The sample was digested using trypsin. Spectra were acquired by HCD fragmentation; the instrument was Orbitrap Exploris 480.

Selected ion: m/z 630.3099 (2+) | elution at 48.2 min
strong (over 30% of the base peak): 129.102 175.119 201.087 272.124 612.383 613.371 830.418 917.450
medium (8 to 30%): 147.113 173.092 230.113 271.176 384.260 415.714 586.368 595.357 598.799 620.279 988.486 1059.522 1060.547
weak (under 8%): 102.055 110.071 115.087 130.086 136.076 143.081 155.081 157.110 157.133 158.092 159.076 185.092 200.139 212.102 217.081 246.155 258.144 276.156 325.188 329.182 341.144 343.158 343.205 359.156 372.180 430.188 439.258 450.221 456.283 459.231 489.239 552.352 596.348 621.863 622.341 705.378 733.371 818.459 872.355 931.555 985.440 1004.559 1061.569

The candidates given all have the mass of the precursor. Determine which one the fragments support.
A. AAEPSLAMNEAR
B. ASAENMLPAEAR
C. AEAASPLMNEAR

The peptide is AEAASPLMNEAR (C). The b and y ion matches total 7 for A, 5 for B and 15 for C.

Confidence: probable
Fragment matches: 102.06 E immonium | 115.09 internal AA-CO | 143.08 internal AA | 157.11 y1-H2O | 158.09 y1-NH3 | 159.08 internal AS | 173.09 a2 | 175.12 y1 | 185.09 internal SP | 201.09 b2 | 212.10 internal AAS-H2O | 230.11 internal AAS | 246.16 y2 | 272.12 b3 | 343.16 b4 | 359.16 internal EAAS | 415.71 y7^2 | 430.19 b5 | 450.22 y8-H2O^2 | 459.23 y8^2 | 489.24 y4 | 620.28 y5 | 733.37 y6 | 830.42 y7 | 917.45 y8 | 988.49 y9 | 1059.52 y10